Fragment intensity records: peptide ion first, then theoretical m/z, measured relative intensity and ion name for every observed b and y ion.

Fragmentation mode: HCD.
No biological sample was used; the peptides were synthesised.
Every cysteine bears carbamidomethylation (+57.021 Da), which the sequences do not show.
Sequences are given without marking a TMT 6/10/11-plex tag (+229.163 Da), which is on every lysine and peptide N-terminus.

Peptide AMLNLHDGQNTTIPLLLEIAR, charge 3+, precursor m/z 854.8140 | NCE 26
(924.59, 999) y8
(819.93, 666) b13^2
(512.78, 377) b7^2
(662.34, 377) b10^2
(605.32, 355) b9^2
(712.86, 311) b11^2
(763.39, 289) b12^2
(455.26, 178) b6^2
(772.46, 178) b5
(541.29, 155) b8^2
(1138.72, 155) y10
(895.99, 111) y16^2
(1037.67, 111) y9
(909.52, 89) b6
(1353.81, 89) y12
(462.80, 67) y8^2
(601.37, 67) y5
(659.37, 67) b4
(925.00, 67) b15^2
(1239.77, 67) y11
(175.12, 44) y1
(359.24, 44) y3
(488.28, 44) y4
(714.45, 44) y6
(1038.08, 44) b17^2
(1538.89, 44) y14
(827.46, 22) y15^2
(981.54, 22) b16^2
(1024.54, 22) b7
(1653.92, 22) y15

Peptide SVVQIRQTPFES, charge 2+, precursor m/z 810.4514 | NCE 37
(317.20, 999) b1
(643.40, 949) b4
(757.93, 839) b11^2
(416.27, 819) b2
(515.34, 749) b3
(479.21, 450) y4
(456.80, 440) b6^2
(756.48, 390) b5
(571.35, 310) b8^2
(693.41, 270) b10^2
(1204.63, 230) y10
(977.51, 150) y8
(912.58, 130) b6
(1105.56, 130) y9
(864.42, 120) y7
(1303.70, 120) y11
(580.26, 100) y5
(382.16, 80) y3
(520.82, 80) b7^2
(1141.69, 80) b8
(619.87, 60) b9^2

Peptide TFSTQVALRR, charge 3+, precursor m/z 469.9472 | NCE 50
(175.12, 999) y1
(331.22, 899) y2
(478.29, 450) b2
(565.32, 340) b3
(666.37, 80) b4
(794.42, 40) b5
(515.34, 30) y4
(258.17, 20) y4^2
(465.78, 20) y8^2
(614.41, 20) y5
(307.71, 10) y5^2
(444.30, 10) y3

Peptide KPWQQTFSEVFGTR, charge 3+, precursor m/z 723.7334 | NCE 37
(587.43, 999) b1
(795.94, 999) b9^2
(499.81, 989) b4^2
(563.84, 919) b5^2
(1582.76, 889) y13
(1043.52, 749) y9
(294.22, 719) b1^2
(795.40, 699) y7
(614.37, 679) b6^2
(942.47, 629) y8
(1171.57, 559) y10
(579.32, 519) y5
(175.12, 509) y1
(435.78, 490) b3^2
(731.42, 410) b8^2
(845.47, 390) b10^2
(687.90, 340) b7^2
(480.26, 310) y4
(1299.63, 310) y11
(708.37, 250) y6
(998.04, 190) b13^2
(333.19, 180) y3
(791.89, 140) y13^2
(342.74, 120) b2^2
(1485.71, 100) y12
(870.56, 90) b3
(919.01, 80) b11^2
(947.52, 60) b12^2
(276.17, 50) y2
(1126.68, 50) b5
(1227.72, 20) b6
(1590.87, 20) b9